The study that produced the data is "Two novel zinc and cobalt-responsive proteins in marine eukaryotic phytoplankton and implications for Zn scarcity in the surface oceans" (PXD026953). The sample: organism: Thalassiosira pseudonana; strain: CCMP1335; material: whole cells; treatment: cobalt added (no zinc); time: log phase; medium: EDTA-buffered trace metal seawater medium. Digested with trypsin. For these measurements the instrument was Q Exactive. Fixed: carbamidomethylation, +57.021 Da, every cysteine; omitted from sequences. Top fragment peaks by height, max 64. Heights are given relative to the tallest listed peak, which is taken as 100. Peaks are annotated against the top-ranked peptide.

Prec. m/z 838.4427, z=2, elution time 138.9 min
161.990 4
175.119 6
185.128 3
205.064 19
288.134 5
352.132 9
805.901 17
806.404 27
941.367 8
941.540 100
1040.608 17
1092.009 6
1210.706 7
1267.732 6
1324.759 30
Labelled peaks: 175.119 y1, 205.064 b2, 288.134 b3-CH4SO, 352.132 b3, 941.540 y8, 1040.608 y9, 1210.706 y11, 1267.732 y12, 1324.759 y13
Possible peptides:
* M[+15.9949]GFGGGLVPVLEQSLR | 90%
Modifications: oxidation on M1
Mass error: -3.3 ppm
Cleavages seen: 7 of 15
Source protein: Uncharacterized protein (THAPSDRAFT_5098, B8C1Y8)
Observed mass: 1674.871 Da
Order taken from the database: M1-G2, G6-L7, P9-L15